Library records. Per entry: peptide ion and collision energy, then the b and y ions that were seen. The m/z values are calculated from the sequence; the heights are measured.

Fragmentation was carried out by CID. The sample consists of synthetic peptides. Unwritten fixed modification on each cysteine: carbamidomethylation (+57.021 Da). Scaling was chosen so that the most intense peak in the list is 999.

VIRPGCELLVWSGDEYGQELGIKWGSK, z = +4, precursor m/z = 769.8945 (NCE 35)
1137.645;80 = b10
1076.539;90 = y19^2
1038.576;100 = b9
1019.997;380 = y18^2
977.488;10 = b26^3
970.463;999 = y17^2
955.473;50 = y25^3
948.478;10 = b25^3
937.959;20 = b16^2
929.471;20 = b24^3
925.492;80 = b8
888.530;20 = y8
877.423;599 = y16^2
856.427;20 = b15^2
833.907;749 = y15^2
812.408;20 = b7
805.396;90 = y14^2
755.723;40 = y20^3
747.883;50 = y13^2
734.392;50 = b13^2
718.425;40 = y6
705.882;400 = b12^2
683.366;40 = b6
680.334;120 = y18^3
662.366;260 = b11^2
647.311;220 = y17^3
601.830;30 = y11^2
585.285;10 = y16^3
569.326;250 = b10^2
519.792;240 = b9^2
463.250;70 = b8^2
444.769;10 = y8^2
369.261;20 = b3